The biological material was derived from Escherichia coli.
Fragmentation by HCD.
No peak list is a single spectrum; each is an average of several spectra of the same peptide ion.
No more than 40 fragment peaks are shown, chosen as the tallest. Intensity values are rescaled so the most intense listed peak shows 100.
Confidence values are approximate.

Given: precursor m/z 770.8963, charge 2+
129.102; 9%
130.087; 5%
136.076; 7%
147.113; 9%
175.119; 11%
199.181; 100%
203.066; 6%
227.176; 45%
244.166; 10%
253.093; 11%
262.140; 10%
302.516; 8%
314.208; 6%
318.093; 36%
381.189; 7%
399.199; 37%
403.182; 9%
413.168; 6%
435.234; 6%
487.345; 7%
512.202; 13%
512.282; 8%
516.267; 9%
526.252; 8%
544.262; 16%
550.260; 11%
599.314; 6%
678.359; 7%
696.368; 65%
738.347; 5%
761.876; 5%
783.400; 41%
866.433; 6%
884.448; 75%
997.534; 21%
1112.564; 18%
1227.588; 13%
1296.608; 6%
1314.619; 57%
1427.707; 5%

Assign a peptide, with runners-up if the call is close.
{"ILSDDITSPSLHDK": 0.99}

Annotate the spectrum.
- y1-H2O, 129.102
- y1-NH3, 130.087
- y1, 147.113
- a2, 199.181
- int(SD), 203.066
- b2, 227.176
- int(HD), 253.093
- y2, 262.140
- b3, 314.208
- int(SDD), 318.093
- y3-H2O, 381.189
- y3, 399.199
- int(PSLH), 435.234
- y4, 512.282
- a5, 516.267
- b5-H2O, 526.252
- b5, 544.262
- int(PSLHD), 550.260
- y5, 599.314
- y6-H2O, 678.359
- y6, 696.368
- y7, 783.400
- y8-H2O, 866.433
- y8, 884.448
- y9, 997.534
- y10, 1112.564
- y11, 1227.588
- y12-H2O, 1296.608
- y12, 1314.619
- y13, 1427.707

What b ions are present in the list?
b2, b3 and b5.

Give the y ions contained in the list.
y1, y2, y3, y4, y5, y6, y7, y8, y9, y10, y11, y12 and y13.

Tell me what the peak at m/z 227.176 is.
The ion b2 gives the peak at m/z 227.176; it corresponds to the first 2 residues (IL), charge 1+.